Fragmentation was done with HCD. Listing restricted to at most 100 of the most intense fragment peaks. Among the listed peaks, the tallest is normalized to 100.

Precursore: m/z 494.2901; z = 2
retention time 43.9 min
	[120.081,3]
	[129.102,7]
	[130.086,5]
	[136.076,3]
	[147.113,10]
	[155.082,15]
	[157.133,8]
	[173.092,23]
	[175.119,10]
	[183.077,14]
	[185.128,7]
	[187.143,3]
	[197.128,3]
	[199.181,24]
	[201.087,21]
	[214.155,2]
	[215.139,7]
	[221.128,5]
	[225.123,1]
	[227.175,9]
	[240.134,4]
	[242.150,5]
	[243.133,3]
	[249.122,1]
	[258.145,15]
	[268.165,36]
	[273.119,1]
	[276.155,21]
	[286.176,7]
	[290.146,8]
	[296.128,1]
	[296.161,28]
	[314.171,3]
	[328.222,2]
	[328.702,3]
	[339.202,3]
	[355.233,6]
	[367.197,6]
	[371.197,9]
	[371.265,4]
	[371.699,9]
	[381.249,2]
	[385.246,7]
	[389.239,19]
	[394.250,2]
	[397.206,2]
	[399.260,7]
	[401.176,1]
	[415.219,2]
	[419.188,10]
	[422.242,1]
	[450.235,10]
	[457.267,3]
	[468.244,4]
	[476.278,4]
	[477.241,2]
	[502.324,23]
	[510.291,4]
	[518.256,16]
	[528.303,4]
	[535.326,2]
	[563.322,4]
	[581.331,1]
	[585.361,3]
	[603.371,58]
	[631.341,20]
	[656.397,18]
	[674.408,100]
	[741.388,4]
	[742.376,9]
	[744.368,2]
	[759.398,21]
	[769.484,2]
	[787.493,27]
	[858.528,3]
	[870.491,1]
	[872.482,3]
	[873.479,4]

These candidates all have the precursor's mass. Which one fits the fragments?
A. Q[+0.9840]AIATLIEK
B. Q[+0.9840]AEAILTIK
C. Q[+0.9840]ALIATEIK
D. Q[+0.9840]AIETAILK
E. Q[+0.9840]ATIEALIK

Which one? A, Q[+0.9840]AIATLIEK.

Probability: 99%
Peak identities: 129.10 = y_1-H2O, 130.09 = y_1-NH3, 147.11 = y_1, 157.13 = int AI-CO, 173.09 = a_2, 183.08 = b_2-H2O, 185.13 = int AI, 187.14 = int TL-CO, 197.13 = int TL-H2O, 199.18 = int LI-CO, 201.09 = b_2, 215.14 = int TL, 225.12 = int IE-H2O, 227.18 = int LI, 243.13 = int IE, 258.15 = y_2-H2O, 276.16 = y_2, 286.18 = a_3, 296.16 = b_3-H2O, 314.17 = b_3, 328.22 = int TLI, 328.70 = y_6-H2O^2, 367.20 = b_4-H2O, 385.25 = y_7-H2O^2, 389.24 = y_3, 394.25 = y_7^2, 399.26 = int IATL, 457.27 = int TLIE, 468.24 = b_5-H2O, 502.32 = y_4, 581.33 = b_6-H2O, 585.36 = y_5-H2O, 603.37 = y_5, 656.40 = y_6-H2O, 674.41 = y_6, 769.48 = y_7-H2O, 787.49 = y_7, 858.53 = y_8